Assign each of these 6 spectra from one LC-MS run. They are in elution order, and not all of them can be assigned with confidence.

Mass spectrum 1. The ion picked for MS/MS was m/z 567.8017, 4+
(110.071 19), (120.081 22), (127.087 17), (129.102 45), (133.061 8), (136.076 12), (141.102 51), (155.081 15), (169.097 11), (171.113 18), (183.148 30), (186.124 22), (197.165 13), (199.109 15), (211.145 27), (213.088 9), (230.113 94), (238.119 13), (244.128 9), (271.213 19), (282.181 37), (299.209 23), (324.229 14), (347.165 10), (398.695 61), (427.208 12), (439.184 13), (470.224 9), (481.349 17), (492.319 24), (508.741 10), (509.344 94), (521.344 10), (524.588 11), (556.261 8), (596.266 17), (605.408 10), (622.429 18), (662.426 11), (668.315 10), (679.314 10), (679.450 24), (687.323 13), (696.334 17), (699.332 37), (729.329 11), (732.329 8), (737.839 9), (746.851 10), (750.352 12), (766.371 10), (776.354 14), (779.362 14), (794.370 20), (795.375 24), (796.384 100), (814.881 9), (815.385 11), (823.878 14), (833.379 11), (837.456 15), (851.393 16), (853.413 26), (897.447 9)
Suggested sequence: K[Carbamidomethyl]IPLLGPTLEDHTPPEDKPN, probability 55%; alternatively [Carbamidomethyl]-KIPLLGPTLEDHTPPEDKPN, probability 35%
Explained peaks for the leading candidate:
133.06: y1 +N
230.11: y2 +P
699.33: y6
796.38: y7 +P
398.70: y7^2+
696.33: y12^2+
746.85: y13^2+ +T
795.38: y14^2+ +P
823.88: y15^2+ +G
299.21: b2 +K[Carbamidomethyl]I
509.34: b4 +PL
622.43: b5 +L
679.45: b6 +G
213.09: y2-NH3
779.36: y7-NH3
508.74: y9-H2O^2+
687.32: y12-H2O^2+
737.84: y13-H2O^2+
814.88: y15-H2O^2+
282.18: b2-NH3
141.10: b2-H2O^2+
492.32: b4-NH3
605.41: b5-NH3
662.43: b6-NH3
271.21: a2
481.35: a4
127.09: GP-CO internal
155.08: GP internal
171.11: LG internal
183.15: IP-CO internal
199.11: PT internal
211.15: IP internal
244.13: DK internal
324.23: IPL internal
439.18: PPED internal
470.22: PEDK internal
556.26: PTLED internal
110.07: immonium H
815.39: y15-H2O^2+ isotope

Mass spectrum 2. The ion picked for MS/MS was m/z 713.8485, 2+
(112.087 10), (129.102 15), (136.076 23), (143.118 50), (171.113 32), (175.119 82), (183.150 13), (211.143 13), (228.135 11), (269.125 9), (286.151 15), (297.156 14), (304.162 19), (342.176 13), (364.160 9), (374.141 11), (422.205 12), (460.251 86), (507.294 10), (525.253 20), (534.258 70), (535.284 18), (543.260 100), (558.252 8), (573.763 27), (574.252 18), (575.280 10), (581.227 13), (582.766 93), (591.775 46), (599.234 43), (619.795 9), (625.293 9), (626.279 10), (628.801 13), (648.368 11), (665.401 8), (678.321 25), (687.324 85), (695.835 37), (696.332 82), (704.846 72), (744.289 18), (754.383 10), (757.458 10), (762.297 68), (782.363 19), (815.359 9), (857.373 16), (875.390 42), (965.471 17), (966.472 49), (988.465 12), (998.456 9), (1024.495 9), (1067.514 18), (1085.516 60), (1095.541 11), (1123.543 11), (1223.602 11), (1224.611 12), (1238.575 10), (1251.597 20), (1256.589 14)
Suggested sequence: GLGNPLLYDGVER + an aluminium ion in place of three protons (+23.958 Da) (site open), probability 90%
Explained peaks:
175.12: y1 +R
304.16: y2 +E
460.25: y4 +GV
599.23: y5 +D[Cation:Al]
762.30: y6 +Y
875.39: y7 +L
988.47: y8 +L
1085.52: y9 +P
543.26: y9^2+
1256.59: y11 +GN
628.80: y11^2+
171.11: b2 +GL
228.14: b3 +G
342.18: b4 +N
665.40: b7 +PLL
1123.54: b11
286.15: y2-H2O
581.23: y5-H2O
744.29: y6-H2O
857.37: y7-H2O
1067.51: y9-H2O
534.26: y9-H2O^2+
591.78: y10-NH3^2+
1238.58: y11-H2O
619.80: y11-H2O^2+
422.21: b5-NH3
535.28: b6-NH3
648.37: b7-NH3
143.12: a2
1095.54: a11
704.85: precursor-H2O^2+
183.15: PL-CO internal
211.14: PL internal
269.13: GNP internal
626.28: PLLYD[Cation:Al] internal
112.09: immonium R-NH3
136.08: immonium Y

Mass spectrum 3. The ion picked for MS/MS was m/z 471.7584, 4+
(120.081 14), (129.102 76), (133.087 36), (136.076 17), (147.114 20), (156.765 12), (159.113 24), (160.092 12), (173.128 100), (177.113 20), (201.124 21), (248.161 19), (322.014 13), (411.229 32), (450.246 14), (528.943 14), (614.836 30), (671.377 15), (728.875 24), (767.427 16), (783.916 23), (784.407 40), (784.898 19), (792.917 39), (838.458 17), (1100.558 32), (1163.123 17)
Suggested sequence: unidentified

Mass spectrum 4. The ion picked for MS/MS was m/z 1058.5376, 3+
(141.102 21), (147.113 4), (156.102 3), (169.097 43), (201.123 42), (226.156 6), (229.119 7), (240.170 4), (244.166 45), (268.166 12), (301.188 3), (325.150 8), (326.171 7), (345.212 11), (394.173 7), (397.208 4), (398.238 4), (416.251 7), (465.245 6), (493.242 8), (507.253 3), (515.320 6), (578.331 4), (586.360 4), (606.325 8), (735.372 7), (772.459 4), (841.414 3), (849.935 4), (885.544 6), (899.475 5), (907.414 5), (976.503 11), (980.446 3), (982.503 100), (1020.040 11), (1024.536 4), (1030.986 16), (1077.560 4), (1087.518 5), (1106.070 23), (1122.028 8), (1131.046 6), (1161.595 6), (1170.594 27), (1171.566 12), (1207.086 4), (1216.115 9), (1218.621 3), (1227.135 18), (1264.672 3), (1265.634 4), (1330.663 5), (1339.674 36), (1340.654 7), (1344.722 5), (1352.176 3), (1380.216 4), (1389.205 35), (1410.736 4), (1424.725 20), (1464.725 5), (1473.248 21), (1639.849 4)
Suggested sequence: DIPAVN[Ammonia-loss]GAIEGDQIVYRDYTDISVAVATPK, probability 70%; alternatively something else, probability 30%
Explained peaks:
147.11: y1 +K
244.17: y2 +P
345.21: y3 +T
416.25: y4 +A
515.32: y5 +V
586.36: y6 +A
772.46: y8 +SV
885.54: y9 +I
1264.67: y12 +YTD
849.94: y15^2+ +YRD
899.48: y16^2+ +V
1020.04: y18^2+ +QI
1077.56: y19^2+ +D
1106.07: y20^2+ +G
1170.59: y21^2+ +E
1227.14: y22^2+ +I
1339.67: y25^2+ +N[Ammonia-loss]GA
1389.21: y26^2+ +V
1424.73: y27^2+ +A
1473.25: y28^2+ +P
982.50: y28^3+
229.12: b2 +DI
326.17: b3 +P
397.21: b4 +A
1087.52: b20^2+
226.16: y2-H2O
398.24: y4-H2O
1161.60: y21-H2O^2+
1218.62: y22-NH3^2+
1330.66: y25-H2O^2+
1464.73: y28-NH3^2+
201.12: a2
141.10: PA-CO internal
169.10: PA internal
268.17: PAV internal
325.15: AVN[Ammonia-loss]G internal
493.24: PAVN[Ammonia-loss]GA internal

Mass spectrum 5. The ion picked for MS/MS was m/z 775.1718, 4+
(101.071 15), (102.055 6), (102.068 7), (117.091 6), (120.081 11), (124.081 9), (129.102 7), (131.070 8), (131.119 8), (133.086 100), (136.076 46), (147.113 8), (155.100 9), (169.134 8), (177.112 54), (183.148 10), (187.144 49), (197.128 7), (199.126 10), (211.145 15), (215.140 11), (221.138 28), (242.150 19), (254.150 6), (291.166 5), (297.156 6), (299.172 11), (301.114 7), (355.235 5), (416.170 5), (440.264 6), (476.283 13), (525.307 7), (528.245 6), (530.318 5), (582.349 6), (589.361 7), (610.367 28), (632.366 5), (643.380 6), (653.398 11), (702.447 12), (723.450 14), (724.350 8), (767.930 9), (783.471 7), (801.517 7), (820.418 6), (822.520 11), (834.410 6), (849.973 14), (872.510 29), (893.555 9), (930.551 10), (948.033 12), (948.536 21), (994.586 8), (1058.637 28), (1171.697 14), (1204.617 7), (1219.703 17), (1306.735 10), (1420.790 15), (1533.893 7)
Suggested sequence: LQLGQLYESGNPVNDANLLGAEVLIK[Carbamidomethyl]GSK, probability 75%; alternatively something else, probability 25%
Explained peaks:
147.11: y1 +K
291.17: y3 +GS
476.28: y4 +K[Carbamidomethyl]
589.36: y5 +I
197.13: y5^3+
702.45: y6 +L
801.52: y7 +V
930.55: y8 +E
1058.64: y10 +GA
1171.70: y11 +L
849.97: y16^2+
948.03: y18^2+ +PV
632.37: y18^3+
242.15: b2 +LQ
355.24: b3 +L
653.40: b6 +GQL
129.10: y1-H2O
299.17: QLG internal
301.11: NDA internal
101.07: immonium Q
102.06: immonium E
136.08: immonium Y
948.54: y18^2+ isotope

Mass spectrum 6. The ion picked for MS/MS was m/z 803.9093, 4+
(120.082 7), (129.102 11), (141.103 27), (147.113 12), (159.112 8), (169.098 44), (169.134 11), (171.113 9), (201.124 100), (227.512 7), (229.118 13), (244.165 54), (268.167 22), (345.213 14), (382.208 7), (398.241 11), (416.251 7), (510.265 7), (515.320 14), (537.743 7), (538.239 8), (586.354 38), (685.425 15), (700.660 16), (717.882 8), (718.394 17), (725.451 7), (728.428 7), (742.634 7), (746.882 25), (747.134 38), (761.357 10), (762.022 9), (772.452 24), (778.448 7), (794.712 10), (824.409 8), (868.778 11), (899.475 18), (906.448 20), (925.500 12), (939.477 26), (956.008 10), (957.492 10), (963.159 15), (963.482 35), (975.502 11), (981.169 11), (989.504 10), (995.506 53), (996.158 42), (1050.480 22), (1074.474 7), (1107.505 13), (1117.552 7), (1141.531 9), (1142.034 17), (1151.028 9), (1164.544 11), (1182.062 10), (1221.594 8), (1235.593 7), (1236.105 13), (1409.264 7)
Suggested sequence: DIPAVNGAIEGDQIVYRDYTDISVAVATPK with a sodium ion in place of a proton (+21.982 Da); the site is not settled, probability 90%
Explained peaks:
147.11: y1 +K
244.17: y2 +P
345.21: y3 +T
416.25: y4 +A
515.32: y5 +V
586.35: y6 +A
685.43: y7 +V
772.45: y8 +S
899.48: y16^2+
956.01: y17^2+ +I
906.45: y25^3+
939.48: y26^3+ +V
963.16: y27^3+ +A
995.51: y28^3+ +P
746.88: y28^4+
229.12: b2 +DI
1164.54: b21^2+
129.10: y1-H2O
398.24: y4-H2O
201.12: a2
141.10: PA-CO internal
169.10: PA internal
171.11: AV internal
268.17: PAV internal
382.21: PAVN internal
510.27: PAVNGA internal
747.13: y28^4+ isotope

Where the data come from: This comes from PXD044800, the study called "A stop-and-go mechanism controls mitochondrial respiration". The biological source of the sample is Saccharomyces cerevisiae. Sample details: material: mitochondria. The proteins were cleaved with trypsin. MS used: Orbitrap Exploris 480.